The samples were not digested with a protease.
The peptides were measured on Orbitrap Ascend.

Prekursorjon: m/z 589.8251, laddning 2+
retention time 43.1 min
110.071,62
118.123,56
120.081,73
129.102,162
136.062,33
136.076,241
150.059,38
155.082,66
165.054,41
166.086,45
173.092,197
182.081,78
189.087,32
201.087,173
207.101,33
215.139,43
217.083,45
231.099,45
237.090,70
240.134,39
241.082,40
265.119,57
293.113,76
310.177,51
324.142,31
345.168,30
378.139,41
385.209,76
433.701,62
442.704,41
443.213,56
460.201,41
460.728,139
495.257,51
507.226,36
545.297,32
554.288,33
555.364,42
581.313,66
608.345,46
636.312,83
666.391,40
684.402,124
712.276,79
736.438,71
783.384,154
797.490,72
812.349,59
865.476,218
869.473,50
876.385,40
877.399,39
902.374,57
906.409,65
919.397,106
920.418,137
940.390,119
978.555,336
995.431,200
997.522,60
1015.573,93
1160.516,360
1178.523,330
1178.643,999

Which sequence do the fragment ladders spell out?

The uncharged mass of the precursor at m/z 589.8251 (2+) is 1177.636 Da.

y series, read from the C-terminus, starting from water plus a proton (19.018):
y1 182.081: +163.063 = Y
y2 310.177: +128.096 = K
y4 495.257: +185.080 = possibly A + N, or G + Q (order not shown)
y5 608.345: +113.088 = L/I
y6 736.438: +128.093 = K
y7 865.476: +129.038 = E
y8 978.555: +113.079 = L/I
From the last y ion up to MH+: 200.09 = possibly A + E (order not shown)

The b ladder begins at 1.007 (a proton) and is read from the N-terminus:
b2 201.087: +200.080 = possibly A + E, or C + P (order not shown)
b4 443.213: +242.126 = possibly E + L/I, or K + N (order not shown)
b(n) 869.473: +426.260 = an unread stretch
From the final b ion to the whole peptide (MH+ minus water): 291.16 = possibly K + Y (order not shown)

Result: [200.080]LEKL[185.080]KY, incomplete where a mass is shown. I and L are not distinguished.

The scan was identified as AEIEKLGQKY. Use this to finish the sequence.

AE accounts for the 200.080 gap (calc. 200.080).
GQ accounts for the 185.080 gap (calc. 185.080).
The peptide's calculated mass is 1177.634 Da.

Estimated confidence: near certain
Fragment annotation: 182.081 y1+, 310.177 y2+, 495.257 y4+, 608.345 y5+, 736.438 y6+, 865.476 y7+, 978.555 y8+, 201.087 b2+, 443.213 b4+, 869.473 b8+, 545.297 y9-H2O++, 554.288 b5-NH3+, 173.092 a2+, 581.313 precursor-NH3++, 1178.643 precursor+, 136.076 imm Y